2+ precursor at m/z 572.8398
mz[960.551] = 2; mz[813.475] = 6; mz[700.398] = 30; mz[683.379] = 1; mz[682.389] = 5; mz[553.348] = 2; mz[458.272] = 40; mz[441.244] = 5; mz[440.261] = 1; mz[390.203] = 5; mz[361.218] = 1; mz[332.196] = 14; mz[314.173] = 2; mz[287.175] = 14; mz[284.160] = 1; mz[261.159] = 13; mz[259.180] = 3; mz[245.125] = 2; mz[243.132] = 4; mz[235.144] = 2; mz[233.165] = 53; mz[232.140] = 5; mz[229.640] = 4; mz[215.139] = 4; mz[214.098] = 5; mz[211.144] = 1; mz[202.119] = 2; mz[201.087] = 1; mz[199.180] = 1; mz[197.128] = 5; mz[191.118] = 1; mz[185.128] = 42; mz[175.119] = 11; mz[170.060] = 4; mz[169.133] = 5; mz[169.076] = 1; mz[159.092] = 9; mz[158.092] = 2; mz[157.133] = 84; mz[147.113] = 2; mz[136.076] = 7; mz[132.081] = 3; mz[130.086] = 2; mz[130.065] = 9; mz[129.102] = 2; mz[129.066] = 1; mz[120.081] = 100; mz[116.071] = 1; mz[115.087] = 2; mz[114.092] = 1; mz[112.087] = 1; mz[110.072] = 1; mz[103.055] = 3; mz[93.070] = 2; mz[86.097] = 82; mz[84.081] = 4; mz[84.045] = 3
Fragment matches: Imm-E-H2O 84.045 | Imm-L/I 86.097 | Imm-R-NH3 112.087 | Imm-F 120.081 | a2 157.133 | y1-NH3 158.092 | internal PV-CO 169.133 | y1 175.119 | b2 185.128 | internal PV 197.128 | internal LP 211.144 | internal IE-CO 215.139 | internal IF-CO 233.165 | internal IE 243.132 | y2-NH3 245.125 | internal IF 261.159 | internal PVS 284.160 | b3 332.196 | y3 361.218 | internal FIE 390.203 | y4-H2O 440.261 | y4-NH3 441.244 | y4 458.272 | y5-H2O 553.348 | y6-H2O 682.389 | y6 700.398 | y7 813.475 | y8 960.551
Possible identities:
1. AIFIELPVSR (prob. 99%)
Mods: none
From protein: D-alanine aminotransferase (dat, A0A0B6AVJ8)
Residues: 58-67
Measured neutral mass: 1143.665 Da

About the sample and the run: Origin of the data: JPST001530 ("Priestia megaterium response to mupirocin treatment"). Sampled organism(s): Priestia megaterium NBRC 15308 = ATCC 14581. Recorded for this sample: strain: NBRC 15308 (ATCC 14581). The proteins underwent trypsin digestion. Acquisition instrument: Q Exactive.